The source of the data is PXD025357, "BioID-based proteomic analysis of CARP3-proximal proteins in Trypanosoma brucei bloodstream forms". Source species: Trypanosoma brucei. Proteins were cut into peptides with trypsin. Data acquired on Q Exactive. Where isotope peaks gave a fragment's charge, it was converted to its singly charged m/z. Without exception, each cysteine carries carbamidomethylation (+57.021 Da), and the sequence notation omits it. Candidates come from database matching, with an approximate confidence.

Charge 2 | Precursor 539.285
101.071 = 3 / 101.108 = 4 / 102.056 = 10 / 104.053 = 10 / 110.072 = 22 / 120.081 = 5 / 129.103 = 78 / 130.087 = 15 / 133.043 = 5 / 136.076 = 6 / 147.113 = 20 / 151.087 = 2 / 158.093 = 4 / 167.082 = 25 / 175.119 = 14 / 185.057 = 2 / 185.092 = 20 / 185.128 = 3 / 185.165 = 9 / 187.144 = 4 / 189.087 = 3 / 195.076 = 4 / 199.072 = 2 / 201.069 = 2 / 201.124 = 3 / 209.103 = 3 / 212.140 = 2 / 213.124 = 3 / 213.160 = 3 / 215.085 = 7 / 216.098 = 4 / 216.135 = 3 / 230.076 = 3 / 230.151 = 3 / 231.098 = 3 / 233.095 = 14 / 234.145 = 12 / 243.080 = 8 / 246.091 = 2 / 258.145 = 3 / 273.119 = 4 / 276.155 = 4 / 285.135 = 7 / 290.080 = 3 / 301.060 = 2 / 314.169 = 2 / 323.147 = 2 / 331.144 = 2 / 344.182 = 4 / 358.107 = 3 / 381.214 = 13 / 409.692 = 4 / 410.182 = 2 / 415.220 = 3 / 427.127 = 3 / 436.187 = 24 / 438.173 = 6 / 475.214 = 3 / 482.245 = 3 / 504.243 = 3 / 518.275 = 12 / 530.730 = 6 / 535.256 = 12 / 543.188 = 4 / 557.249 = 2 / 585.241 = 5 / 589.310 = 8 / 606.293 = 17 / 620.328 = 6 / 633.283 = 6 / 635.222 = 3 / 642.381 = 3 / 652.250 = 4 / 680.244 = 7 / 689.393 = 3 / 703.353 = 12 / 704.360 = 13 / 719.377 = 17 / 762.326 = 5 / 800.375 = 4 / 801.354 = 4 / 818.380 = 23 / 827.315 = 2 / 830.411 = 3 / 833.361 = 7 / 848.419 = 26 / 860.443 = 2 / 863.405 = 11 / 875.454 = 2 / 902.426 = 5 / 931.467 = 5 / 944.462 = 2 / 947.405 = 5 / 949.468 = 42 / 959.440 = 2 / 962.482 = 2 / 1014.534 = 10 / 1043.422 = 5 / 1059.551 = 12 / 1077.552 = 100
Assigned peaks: y1 +K 147.113 | y2 +E 276.155 | y3 +C 436.187 | y4 +V 535.256 | y5 +A 606.293 | y6 +L 719.377 | y7 +E 848.419 | y8 +T 949.468 | b2 +KT 230.151 | b6 642.381 | y1-H2O 129.103 | y1-NH3 130.087 | y2-H2O 258.145 | y7-H2O 830.411 | b2-H2O 212.140 | b2-NH3 213.124 | a1 101.108 | ELA internal 314.169 | AVC internal 331.144 | TEL internal 344.182 | TELA internal 415.220 | immonium E 102.056 | immonium C(cam) 133.043
Suggested sequence: KTELAVCEK - secure
Mods: only the fixed ones | Molecular formula: C45H80N12O16S | Calculated mass: 1076.5536 Da | Matched intensity: 35% | Neutral mass: 1076.555 Da | Order not fixed by the main ion series: none